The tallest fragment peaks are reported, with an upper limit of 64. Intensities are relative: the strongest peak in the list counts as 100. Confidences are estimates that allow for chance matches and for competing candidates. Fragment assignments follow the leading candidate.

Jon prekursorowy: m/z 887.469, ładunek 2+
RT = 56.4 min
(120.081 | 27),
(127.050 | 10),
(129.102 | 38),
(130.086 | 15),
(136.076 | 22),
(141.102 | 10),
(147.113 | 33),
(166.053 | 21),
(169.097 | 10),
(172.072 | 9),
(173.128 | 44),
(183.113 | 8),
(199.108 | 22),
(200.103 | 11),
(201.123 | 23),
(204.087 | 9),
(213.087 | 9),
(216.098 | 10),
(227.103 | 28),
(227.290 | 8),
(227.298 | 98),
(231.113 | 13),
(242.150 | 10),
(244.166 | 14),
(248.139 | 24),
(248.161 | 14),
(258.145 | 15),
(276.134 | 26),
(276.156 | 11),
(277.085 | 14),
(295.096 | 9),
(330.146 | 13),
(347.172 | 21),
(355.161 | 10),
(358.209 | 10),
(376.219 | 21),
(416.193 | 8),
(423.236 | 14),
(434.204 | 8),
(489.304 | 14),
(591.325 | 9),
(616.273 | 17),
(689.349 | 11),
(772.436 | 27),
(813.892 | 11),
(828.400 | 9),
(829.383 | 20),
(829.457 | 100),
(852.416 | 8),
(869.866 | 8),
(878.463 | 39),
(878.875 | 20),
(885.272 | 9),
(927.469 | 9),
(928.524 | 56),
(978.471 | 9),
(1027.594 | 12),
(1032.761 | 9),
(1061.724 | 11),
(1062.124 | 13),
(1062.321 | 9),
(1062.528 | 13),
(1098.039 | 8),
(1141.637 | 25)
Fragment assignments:
| m/z | ion |
|---|---|
| 120.08 | imm. F |
| 129.10 | y_1-H2O |
| 130.09 | y_1-NH3 |
| 147.11 | y_1 |
| 200.10 | int(QA) |
| 216.10 | int(SQ) |
| 242.15 | int(IQ) |
| 248.14 | a_2 |
| 248.16 | y_2 |
| 276.13 | b_2 |
| 330.15 | b_3-NH3 |
| 347.17 | b_3 |
| 358.21 | y_3-H2O |
| 376.22 | y_3 |
| 416.19 | b_4-H2O |
| 434.20 | b_4 |
| 489.30 | y_4 |
| 616.27 | b_6-NH3 |
| 772.44 | y_6 |
| 828.40 | b_8-H2O |
| 829.38 | b_8-NH3 |
| 829.46 | y_7 |
| 878.46 | parent-H2O^2 |
| 927.47 | b_9-H2O |
| 928.52 | y_8 |
| 1027.59 | y_9 |
| 1141.64 | y_10 |
Shortlist: {"QFASQANVVGPWIQTK": "confident"}
Modified residues: none; Molecular formula: C81H124N22O23; Explained intensity: 51%; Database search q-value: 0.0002; Taxon: Homo sapiens; Measured neutral mass: 1772.923 Da; Residues the ladder does not order: Q1-F2, Q5-A6, P11-W12

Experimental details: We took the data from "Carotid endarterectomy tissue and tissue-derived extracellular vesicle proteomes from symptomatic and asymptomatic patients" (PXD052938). Sample organism: Homo sapiens. Proteins were subjected to digestion with trypsin. Instrument = Orbitrap Exploris 480; fragmentation = HCD.